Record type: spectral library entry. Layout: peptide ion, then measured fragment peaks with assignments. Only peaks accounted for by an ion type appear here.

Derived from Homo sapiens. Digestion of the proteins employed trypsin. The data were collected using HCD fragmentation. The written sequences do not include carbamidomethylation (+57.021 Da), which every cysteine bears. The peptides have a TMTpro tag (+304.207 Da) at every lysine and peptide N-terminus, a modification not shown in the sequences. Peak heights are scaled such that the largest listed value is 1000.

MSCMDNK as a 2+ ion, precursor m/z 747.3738
#1 305.215[744] (whole tag)
#2 408.262[306] (a1)
#3 436.257[668] (b1)
#4 451.322[562] (y1)
#5 495.297[72] (a2)
#6 523.289[259] (b2)
#7 565.363[1000] (y2)
#8 655.324[161] (a3)
#9 680.389[328] (y3)
#10 683.318[505] (b3)
#11 738.864[78] (parent-NH3++)
#12 786.364[147] (a4)
#13 811.433[205] (y4)
#14 814.357[161] (b4)
#15 929.386[869] (b5)
#16 971.468[184] (y5)
#17 1040.485[90] (y6-H2O)
#18 1041.474[73] (y6-NH3)
#19 1043.427[342] (b6)
#20 1058.497[415] (y6)
ID confidence: 99%